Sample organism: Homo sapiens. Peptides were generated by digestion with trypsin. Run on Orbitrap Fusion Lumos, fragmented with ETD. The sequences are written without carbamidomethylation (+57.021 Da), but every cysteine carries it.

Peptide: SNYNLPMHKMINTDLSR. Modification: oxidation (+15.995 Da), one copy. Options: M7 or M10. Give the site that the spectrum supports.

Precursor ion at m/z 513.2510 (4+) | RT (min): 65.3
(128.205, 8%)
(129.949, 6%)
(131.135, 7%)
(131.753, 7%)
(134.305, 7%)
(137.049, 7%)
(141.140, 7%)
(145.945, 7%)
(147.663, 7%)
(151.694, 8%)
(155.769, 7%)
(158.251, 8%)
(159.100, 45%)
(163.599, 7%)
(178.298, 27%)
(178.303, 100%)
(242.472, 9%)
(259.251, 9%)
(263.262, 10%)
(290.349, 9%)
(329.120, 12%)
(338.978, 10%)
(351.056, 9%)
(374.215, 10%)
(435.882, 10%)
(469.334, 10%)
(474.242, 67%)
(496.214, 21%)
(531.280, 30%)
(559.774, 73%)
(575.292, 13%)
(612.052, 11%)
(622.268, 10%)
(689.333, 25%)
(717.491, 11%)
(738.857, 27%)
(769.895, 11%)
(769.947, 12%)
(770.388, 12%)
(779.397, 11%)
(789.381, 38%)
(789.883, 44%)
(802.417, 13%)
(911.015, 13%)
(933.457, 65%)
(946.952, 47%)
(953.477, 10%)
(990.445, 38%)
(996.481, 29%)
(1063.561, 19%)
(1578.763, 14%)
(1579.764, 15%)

The site turns out to be M7: SNYNLPM[Oxidation]HKMINTDLSR. Compatible with c9++ at 559.774, z8 at 933.457 and c8 at 990.445: M7. Not compatible: M10.

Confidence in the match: 0.98
Identified fragments: 159.100 z1, 474.242 z4, 575.292 z5, 689.333 z6, 802.417 z7, 933.457 z8, 531.280 z9++, 496.214 c4, 990.445 c8, 559.774 c9++, 738.857 c12++, 789.381 c13++, 946.952 c16++, 789.883 c13++ 13C